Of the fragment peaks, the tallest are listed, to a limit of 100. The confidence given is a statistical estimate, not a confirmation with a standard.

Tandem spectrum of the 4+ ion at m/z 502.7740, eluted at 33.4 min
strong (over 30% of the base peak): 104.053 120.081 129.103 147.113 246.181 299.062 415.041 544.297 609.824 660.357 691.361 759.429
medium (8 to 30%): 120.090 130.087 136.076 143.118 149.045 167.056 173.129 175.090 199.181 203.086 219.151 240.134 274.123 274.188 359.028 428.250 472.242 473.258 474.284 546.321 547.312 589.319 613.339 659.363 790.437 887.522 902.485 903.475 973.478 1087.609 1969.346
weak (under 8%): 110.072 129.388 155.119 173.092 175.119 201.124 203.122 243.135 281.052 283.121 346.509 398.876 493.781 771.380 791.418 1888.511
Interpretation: AKAMAAFVMAEKVADIDVK (firm)
Modifications: none; Precursor mass error: +6.8 ppm; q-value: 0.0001; Organism: Methanococcus maripaludis; Observed mass: 2007.067 Da
Fragment annotation: y1 +K at 147.113, y2 +V at 246.181, y4 +ID at 474.284, y5 +D at 589.319, y6 +A at 660.357, y7 +V at 759.429, y8 +K at 887.522, y10 +AE at 1087.609, y11 2+ +M at 609.824, y12 2+ +V at 659.363, b5 at 473.258, b6 +A at 544.297, b7 +F at 691.361, b8 +V at 790.437, y1-H2O at 129.103, y1-NH3 at 130.087, b9-H2O at 903.475, internal-AM-CO at 175.090, internal-AM at 203.086, internal-AMA at 274.123, internal-AEKV at 428.250, immonium M at 104.053, immonium F at 120.081

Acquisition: The study's record names Nitratidesulfovibrio vulgaris str. Hildenborough and Methanococcus maripaludis S2. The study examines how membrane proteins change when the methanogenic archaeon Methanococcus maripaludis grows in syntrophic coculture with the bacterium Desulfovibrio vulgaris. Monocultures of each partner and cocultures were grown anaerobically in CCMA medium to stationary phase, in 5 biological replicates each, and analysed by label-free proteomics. Sample conditions: treatment: monoculture; material: whole cells; medium: CCMA medium, anaerobic, 37 °C; time: stationary phase. The sample was digested using trypsin. Recorded with HCD fragmentation (instrument: Orbitrap Exploris 480).